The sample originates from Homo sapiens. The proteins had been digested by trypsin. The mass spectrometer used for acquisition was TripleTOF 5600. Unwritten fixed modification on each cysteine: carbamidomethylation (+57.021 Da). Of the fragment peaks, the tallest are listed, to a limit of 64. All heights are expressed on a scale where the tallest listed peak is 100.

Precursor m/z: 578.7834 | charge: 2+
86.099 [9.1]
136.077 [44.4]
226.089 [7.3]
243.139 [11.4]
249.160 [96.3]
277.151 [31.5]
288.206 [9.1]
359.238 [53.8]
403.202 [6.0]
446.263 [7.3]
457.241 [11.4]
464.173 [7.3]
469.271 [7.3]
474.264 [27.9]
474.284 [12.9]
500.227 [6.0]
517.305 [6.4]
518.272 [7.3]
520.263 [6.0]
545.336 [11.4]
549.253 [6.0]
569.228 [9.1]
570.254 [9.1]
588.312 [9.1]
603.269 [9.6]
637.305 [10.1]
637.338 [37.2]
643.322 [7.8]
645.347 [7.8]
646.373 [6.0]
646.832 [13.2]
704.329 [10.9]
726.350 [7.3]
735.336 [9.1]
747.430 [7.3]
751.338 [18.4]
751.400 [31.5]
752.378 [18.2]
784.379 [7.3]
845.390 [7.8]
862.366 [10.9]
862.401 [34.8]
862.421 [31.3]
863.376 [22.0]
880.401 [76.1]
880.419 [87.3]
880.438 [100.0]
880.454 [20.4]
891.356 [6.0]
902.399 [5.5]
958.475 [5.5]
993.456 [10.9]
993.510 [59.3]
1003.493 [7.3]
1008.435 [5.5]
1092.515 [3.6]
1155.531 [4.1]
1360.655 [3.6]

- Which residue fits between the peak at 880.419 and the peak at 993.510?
  Observed difference: 113.091. Matching residue: leucine or isoleucine (L/I). Residue mass: 113.084.

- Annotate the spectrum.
  288.206 [y2], 359.238 [y3], 474.264 [y4], 637.338 [y5], 880.419 [y7], 993.510 [y8], 277.151 [b2], 457.241 [y4-NH3], 862.401 [y7-H2O], 863.376 [y7-NH3], 249.160 [a2], 86.099 [immonium L/I], 136.077 [immonium Y]

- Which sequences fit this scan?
  1) YLENYDAIR, 99%

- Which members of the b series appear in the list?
  b2.

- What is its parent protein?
  Ubiquitin carboxyl-terminal hydrolase isozyme L3 (UCHL3, P15374), residues 137 to 145.